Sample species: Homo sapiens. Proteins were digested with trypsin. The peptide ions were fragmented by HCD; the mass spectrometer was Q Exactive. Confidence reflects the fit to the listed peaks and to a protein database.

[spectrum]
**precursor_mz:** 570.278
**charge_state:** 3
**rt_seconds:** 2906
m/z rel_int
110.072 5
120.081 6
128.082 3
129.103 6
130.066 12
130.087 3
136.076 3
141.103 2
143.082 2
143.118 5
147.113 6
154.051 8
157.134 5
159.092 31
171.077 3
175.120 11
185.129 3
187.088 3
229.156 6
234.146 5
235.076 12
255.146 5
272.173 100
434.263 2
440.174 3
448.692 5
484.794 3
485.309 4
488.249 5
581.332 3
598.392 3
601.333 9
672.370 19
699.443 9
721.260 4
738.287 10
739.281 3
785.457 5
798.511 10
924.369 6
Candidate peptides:
1. K(cam)YDNC(cam)WLALTDPR	doubtful, 25%
2. KYD(cam)NC(cam)WLALTDPR	doubtful, 20%
3. (cam)-KYDNC(cam)WLALTDPR	doubtful, 20%
Localization is not certain.
Neutral mass: 1707.812 Da
Peak labels for the first candidate: 136.076 [imm(Y)]; 157.134 [internal LA-CO]; 159.092 [imm(W)]; 175.120 [y1]; 185.129 [internal LA]; 255.146 [y2-NH3]; 272.173 [y2]; 488.249 [y4]; 601.333 [y5]; 672.370 [y6]; 721.260 [b5-NH3]; 738.287 [b5]; 785.457 [y7]; 924.369 [b6]